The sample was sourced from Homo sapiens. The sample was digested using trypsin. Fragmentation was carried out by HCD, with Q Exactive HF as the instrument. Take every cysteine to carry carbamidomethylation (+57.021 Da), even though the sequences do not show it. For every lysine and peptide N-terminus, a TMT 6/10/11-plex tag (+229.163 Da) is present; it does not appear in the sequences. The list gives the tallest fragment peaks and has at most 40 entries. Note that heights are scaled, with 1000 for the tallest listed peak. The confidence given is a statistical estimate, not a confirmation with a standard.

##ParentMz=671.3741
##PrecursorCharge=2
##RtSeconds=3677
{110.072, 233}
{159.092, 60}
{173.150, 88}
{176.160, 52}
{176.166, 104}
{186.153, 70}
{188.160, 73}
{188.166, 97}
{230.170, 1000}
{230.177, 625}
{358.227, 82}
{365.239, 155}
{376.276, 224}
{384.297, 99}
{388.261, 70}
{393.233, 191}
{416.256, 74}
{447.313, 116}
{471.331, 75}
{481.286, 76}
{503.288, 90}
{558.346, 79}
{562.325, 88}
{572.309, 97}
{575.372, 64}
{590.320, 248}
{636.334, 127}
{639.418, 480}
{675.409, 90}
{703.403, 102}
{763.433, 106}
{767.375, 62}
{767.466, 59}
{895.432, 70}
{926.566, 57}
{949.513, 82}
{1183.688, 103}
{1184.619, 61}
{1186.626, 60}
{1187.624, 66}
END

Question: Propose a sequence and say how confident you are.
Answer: YWGMQAK (99%)

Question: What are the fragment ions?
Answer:
imm W 159.092
tag ion 230.170
a1 365.239
y1 376.276
b1 393.233
y2 447.313
y3-NH3 558.346
y3 575.372
b3 636.334
y5 763.433
b4 767.375
b5 895.432
y6 949.513

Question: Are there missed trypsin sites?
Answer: None present.

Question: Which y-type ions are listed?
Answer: y1, y2, y3, y5 and y6.

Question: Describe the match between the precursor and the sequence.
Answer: Error in ppm: +1.5 (calculated m/z 671.3731).